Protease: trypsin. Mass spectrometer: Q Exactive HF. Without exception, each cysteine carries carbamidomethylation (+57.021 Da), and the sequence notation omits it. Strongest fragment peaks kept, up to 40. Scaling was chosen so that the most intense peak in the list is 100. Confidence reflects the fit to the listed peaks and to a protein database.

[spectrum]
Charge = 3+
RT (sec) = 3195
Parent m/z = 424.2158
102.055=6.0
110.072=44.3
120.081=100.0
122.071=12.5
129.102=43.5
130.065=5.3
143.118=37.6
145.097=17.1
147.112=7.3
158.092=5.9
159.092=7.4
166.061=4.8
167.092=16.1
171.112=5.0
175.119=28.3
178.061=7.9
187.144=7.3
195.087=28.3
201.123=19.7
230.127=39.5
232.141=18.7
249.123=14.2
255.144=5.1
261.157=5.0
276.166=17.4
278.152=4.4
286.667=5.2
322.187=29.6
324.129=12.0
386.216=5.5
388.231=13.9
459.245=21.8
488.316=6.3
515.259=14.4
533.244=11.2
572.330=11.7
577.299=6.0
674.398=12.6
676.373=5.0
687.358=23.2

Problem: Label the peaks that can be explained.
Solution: {"175.12": "y1", "322.19": "y2", "459.25": "y3", "230.13": "y3++", "572.33": "y4", "286.67": "y4++", "687.36": "y5", "195.09": "b2", "324.13": "b3", "158.09": "y1-NH3", "278.15": "y4-NH3++", "167.09": "a2", "261.16": "int(FI)", "102.06": "immonium E", "110.07": "immonium H", "120.08": "immonium F"}

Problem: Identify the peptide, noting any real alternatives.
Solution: GHEFIDLHFR
Posterior probability: 0.99

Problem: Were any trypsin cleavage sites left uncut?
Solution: It has none.

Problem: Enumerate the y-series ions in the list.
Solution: y1, y2, y3, y4 and y5.

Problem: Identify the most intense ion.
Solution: The peak at m/z 120.081 comes from immonium F, that is, the immonium ion of phenylalanine.